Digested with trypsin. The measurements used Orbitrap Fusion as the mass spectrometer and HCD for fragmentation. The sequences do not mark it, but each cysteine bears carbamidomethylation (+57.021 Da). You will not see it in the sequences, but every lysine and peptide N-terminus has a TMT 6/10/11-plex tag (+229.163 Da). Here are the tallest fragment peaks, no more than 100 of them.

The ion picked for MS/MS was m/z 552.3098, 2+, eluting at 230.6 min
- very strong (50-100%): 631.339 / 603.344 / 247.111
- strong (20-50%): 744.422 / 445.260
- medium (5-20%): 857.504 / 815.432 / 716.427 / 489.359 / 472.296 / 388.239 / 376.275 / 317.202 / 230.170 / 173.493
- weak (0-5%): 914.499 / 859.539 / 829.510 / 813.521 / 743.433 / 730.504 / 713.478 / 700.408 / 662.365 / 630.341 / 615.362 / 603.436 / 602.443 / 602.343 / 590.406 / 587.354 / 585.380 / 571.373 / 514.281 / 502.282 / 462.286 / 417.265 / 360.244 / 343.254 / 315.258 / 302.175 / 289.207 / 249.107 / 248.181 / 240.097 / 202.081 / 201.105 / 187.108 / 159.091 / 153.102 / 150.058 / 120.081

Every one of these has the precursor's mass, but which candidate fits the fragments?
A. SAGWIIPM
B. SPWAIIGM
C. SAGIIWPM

Candidate A, SAGWIIPM. Matching b and y ions: 8 for A, 2 for B and 6 for C.

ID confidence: 0.99
Fragment annotation:
| m/z | ion |
|---|---|
| 247.111 | y2 |
| 631.339 | b4 |
| 603.344 | a4 |
| 744.422 | b5 |
| 445.260 | b3 |
| 716.427 | a5 |
| 230.170 | intact tag |
| 388.239 | b2 |
| 317.202 | b1 |
| 857.504 | b6 |
| 360.244 | a2 |
| 829.510 | a6 |
| 150.058 | y1 |
| 159.091 | imm. W |
| 289.207 | a1 |
| 417.265 | a3 |